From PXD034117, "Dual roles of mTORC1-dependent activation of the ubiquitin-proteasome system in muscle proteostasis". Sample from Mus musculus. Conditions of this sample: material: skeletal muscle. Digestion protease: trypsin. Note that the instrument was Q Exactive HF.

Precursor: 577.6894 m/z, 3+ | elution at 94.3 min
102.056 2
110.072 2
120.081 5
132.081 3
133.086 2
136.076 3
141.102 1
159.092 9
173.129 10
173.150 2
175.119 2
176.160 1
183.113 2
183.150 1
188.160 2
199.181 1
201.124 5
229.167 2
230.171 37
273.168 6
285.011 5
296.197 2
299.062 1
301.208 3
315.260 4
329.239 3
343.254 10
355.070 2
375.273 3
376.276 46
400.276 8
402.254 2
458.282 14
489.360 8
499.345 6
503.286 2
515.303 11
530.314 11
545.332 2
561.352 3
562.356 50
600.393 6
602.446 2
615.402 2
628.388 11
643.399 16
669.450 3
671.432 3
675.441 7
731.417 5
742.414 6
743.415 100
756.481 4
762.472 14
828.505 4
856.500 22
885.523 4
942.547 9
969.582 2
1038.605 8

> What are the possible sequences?
1. (+229.16)-LDGLDLISIWK(+229.16), probability 0.99

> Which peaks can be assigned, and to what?
159.092 (imm(W)); 173.129 (internal IS-CO); 183.113 (internal IS-H2O); 201.124 (internal IS); 230.171 (cleaved tag); 273.168 (y2-NH3++); 315.260 (a1); 343.254 (b1); 376.276 (y1); 458.282 (b2); 515.303 (b3); 545.332 (y2-NH3); 562.356 (y2); 600.393 (a4); 628.388 (b4); 675.441 (y3); 743.415 (b5); 762.472 (y4); 828.505 (a6); 856.500 (b6); 969.582 (b7); 1038.605 (b8-H2O)

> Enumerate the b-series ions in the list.
b1, b2, b3, b4, b5, b6 and b7.

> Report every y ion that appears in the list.
y1, y2, y3 and y4.